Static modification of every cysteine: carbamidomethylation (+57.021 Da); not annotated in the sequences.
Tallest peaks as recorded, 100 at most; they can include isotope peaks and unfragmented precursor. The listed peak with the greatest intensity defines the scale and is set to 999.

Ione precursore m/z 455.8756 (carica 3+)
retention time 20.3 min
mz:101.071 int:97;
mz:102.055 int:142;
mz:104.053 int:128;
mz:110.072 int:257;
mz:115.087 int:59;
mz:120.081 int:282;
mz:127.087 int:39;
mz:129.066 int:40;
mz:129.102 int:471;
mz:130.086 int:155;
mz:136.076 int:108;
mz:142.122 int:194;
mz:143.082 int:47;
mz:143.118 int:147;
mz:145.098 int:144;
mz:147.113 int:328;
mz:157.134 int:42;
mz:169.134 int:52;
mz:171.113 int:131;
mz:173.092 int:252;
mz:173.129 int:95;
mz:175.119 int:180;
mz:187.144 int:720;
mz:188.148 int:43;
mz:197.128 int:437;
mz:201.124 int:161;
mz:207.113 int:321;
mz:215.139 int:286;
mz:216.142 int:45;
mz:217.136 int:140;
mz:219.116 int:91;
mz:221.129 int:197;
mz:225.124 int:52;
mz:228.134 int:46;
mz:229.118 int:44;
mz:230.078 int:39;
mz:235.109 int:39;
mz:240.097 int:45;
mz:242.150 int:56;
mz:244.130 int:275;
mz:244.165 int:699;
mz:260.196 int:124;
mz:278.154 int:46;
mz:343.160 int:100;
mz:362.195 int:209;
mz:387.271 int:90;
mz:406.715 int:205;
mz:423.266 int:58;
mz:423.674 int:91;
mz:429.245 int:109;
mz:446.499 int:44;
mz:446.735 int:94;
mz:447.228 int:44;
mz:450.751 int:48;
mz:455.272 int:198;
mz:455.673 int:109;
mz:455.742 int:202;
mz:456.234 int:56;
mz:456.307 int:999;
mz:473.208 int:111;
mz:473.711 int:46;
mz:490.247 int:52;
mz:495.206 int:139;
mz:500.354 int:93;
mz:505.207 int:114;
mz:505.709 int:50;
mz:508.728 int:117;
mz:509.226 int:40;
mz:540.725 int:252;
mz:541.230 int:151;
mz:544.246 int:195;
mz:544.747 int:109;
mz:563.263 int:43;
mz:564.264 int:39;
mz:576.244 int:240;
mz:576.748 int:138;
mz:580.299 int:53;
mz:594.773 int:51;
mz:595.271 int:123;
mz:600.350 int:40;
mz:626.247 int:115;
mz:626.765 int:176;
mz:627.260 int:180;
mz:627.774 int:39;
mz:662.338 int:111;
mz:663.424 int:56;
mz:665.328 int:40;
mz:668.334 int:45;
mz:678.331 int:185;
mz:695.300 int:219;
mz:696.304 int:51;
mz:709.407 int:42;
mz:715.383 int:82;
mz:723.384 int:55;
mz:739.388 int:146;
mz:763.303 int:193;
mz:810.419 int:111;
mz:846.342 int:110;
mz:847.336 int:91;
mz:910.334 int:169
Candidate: ITAAVM[Oxidation]HMGCMK, 95%
Formula: C55H96N16O16S4 | Calculated monoisotopic mass: 1364.6073 Da | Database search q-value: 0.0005 | Protein's organism: Psylliodes chrysocephalus | Measured neutral mass: 1364.605 Da
Peak labels: 147.113 (y1), 278.154 (y2), 495.206 (y4), 626.247 (y5), 763.303 (y6), 910.334 (y7), 505.207 (y8(2+)), 540.725 (y9(2+)), 576.244 (y10(2+)), 626.765 (y11(2+)), 215.139 (b2), 129.102 (y1-18), 130.086 (y1-17), 846.342 (y7-64), 473.208 (y8-64(2+)), 508.728 (y9-64(2+)), 544.246 (y10-64(2+)), 594.773 (y11-64(2+)), 197.128 (b2-18), 187.144 (a2), 242.150 (AAV internal), 244.130 (TAA internal), 104.053 (imm. M), 110.072 (imm. H), 188.148 (a2 isotope), 216.142 (b2 isotope), 473.711 (y8-64(2+) isotope), 505.709 (y8(2+) isotope), 509.226 (y9-64(2+) isotope), 541.230 (y9(2+) isotope), 544.747 (y10-64(2+) isotope), 576.748 (y10(2+) isotope)

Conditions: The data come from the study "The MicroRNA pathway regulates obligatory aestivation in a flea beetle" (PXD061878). Sample: Psylliodes chrysocephalus. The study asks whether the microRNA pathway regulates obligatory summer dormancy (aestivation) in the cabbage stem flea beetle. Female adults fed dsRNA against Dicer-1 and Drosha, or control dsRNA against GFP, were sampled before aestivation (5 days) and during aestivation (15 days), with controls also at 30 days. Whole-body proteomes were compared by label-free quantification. Experimental condition: material: whole body, adult females (pool of 4). Digestion: trypsin. Instrument used: Q Exactive. Fragmentation used: HCD.